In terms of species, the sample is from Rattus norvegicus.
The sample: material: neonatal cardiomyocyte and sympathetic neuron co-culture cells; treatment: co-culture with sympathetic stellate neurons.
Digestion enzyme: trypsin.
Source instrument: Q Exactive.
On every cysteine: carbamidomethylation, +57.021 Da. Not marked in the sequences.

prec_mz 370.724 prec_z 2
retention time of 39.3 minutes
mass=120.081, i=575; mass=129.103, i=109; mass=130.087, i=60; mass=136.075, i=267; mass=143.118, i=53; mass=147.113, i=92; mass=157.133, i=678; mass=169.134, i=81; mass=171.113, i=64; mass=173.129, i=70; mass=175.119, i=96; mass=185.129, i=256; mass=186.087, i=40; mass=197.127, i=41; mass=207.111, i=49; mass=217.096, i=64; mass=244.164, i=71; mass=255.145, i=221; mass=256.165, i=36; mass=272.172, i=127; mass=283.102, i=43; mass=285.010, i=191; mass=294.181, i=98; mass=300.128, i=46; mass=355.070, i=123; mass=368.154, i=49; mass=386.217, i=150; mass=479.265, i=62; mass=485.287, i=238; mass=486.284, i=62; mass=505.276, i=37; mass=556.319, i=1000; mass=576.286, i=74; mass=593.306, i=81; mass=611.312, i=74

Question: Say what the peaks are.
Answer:
143.118 internal-AV-CO
157.133 a2+
171.113 internal-AV
175.119 y1+
185.129 b2+
255.145 y2-NH3+
256.165 b3+
272.172 y2+
386.217 y3+
485.287 y4+
556.319 y5+

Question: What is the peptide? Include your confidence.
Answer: {"ALAVNPR": "99%"}

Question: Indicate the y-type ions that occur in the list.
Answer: y1, y2, y3, y4 and y5.